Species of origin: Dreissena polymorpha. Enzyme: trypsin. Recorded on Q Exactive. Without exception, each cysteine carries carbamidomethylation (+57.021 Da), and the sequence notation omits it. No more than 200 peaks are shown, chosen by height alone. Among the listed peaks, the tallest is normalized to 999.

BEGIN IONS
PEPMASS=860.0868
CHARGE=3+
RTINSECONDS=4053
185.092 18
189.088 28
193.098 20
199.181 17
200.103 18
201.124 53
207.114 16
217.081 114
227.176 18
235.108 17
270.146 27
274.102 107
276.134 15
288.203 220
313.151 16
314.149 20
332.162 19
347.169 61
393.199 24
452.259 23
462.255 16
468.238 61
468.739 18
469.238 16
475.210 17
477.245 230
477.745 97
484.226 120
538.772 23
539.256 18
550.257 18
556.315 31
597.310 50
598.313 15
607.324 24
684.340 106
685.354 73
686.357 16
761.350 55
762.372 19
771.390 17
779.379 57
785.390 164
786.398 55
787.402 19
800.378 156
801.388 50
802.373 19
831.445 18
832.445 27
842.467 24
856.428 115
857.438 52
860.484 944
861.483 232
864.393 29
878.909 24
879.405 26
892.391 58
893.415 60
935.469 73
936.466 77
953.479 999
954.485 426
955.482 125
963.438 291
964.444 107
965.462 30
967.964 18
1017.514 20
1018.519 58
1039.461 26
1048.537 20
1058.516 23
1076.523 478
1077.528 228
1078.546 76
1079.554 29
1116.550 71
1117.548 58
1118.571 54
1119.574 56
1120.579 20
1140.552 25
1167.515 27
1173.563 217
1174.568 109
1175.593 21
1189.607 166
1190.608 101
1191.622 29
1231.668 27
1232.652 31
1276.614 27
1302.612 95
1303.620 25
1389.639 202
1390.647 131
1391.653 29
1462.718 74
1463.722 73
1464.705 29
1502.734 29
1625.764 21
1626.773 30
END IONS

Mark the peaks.
mz,ion
347.17,y3 +GDR
484.23,y4 +H
597.31,y5 +I
684.34,y6 +S
785.39,y7 +T
393.20,y7^2+
856.43,y8 +A
953.48,y9 +P
477.25,y9^2+
1116.55,y10 +Y
1173.56,y11 +G
1302.61,y12 +E
1389.64,y13 +S
1502.73,y14 +I
556.32,b6
685.35,b7 +E
800.38,b8 +D
963.44,b9 +Y
1076.52,b10 +L
538.77,b10^2+
1189.61,b11 +I
1462.72,b14 +SEG
1625.76,b15 +Y
935.47,y9-H2O
936.47,y9-NH3
468.24,y9-H2O^2+
550.26,y10-NH3^2+
270.15,b6-NH3^2+
1058.52,b10-H2O
1048.54,a10
189.09,TS internal
199.18,LI-CO internal
201.12,IS internal
217.08,SE internal
227.18,LI internal
274.10,SEG internal
332.16,YPA internal
607.32,PATSIH internal
468.74,y9-H2O^2+ isotope
469.24,y9-H2O^2+ 2nd isotope
477.75,y9^2+ isotope
598.31,y5 isotope
686.36,b7 isotope
786.40,y7 isotope
787.40,y7 2nd isotope
801.39,b8 isotope
857.44,y8 isotope
954.49,y9 isotope
955.48,y9 2nd isotope
964.44,b9 isotope
1077.53,b10 isotope
1117.55,y10 isotope
1174.57,y11 isotope
1190.61,b11 isotope
1303.62,y12 isotope
1390.65,y13 isotope
1391.65,y13 2nd isotope
1463.72,b14 isotope
1626.77,b15 isotope

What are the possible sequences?
* KGADALEDYLISEGYPATSIHGDR: 99%

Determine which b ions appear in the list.
b6, b7, b8, b9, b10, b11, b14 and b15.

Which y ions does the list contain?
y3, y4, y5, y6, y7, y8, y9, y10, y11, y12, y13 and y14.